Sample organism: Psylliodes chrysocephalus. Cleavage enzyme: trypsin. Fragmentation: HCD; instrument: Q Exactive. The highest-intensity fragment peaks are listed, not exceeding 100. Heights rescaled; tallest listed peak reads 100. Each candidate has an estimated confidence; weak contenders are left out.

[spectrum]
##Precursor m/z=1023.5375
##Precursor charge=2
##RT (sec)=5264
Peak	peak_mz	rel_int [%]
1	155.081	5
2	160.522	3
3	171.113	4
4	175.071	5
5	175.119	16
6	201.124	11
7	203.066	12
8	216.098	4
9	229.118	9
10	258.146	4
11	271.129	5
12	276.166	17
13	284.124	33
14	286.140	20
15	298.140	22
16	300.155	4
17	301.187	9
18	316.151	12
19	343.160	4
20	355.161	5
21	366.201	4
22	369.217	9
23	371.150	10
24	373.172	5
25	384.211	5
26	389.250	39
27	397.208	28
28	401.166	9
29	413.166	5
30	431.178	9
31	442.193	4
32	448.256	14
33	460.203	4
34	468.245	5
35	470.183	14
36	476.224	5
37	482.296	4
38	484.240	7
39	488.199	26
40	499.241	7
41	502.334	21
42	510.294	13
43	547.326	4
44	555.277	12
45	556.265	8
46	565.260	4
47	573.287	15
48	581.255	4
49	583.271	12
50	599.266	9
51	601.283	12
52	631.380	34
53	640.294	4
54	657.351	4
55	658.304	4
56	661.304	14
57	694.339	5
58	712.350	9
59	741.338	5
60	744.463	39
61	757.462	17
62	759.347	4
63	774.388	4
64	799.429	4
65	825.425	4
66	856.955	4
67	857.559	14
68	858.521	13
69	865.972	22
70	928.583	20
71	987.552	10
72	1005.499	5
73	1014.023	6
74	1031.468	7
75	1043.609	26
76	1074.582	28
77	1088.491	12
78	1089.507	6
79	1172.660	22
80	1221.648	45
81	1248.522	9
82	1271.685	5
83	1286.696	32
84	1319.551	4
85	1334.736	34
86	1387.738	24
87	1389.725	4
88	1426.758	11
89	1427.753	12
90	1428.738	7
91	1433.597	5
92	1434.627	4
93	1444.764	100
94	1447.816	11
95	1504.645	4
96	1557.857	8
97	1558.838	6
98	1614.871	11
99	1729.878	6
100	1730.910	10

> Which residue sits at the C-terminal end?
K, that is, lysine.

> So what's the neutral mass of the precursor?
2045.060 Da, where the mass equals 2 times (m/z − 1.00728).

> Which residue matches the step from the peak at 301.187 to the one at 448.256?
The observed gap, 147.069, agrees with the residue mass of phenylalanine (F), 147.068.

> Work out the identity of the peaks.
* 1221.648 = y11
* 1334.736 = y12
* 284.124 = int. PGE
* 1074.582 = y10
* 397.208 = int. PGEI
* 865.972 = y16++
* 298.140 = b3-H2O
* 757.462 = y7
* 448.256 = y4
* 510.294 = int. PGEII
* 316.151 = b3
* 1447.816 = y13
* 201.124 = a2
* 987.552 = y9
* 229.118 = b2
* 599.266 = b6
* 712.350 = b7
* 301.187 = y3
* 1558.838 = y14-H2O
* 694.339 = b7-H2O
* 581.255 = b6-H2O
* 300.155 = int. GEI
* 547.326 = y5

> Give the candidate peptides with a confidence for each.
DLSPGEIIFSETPLVFGPK
Confidence: very likely

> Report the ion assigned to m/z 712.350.
That's b7 at m/z 712.350, in other words the first 7 residues (DLSPGEI), charge 1+.

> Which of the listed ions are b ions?
b2, b3, b6 and b7.

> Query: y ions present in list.
y3, y4, y5, y7, y9, y10, y11, y12, y13 and y16.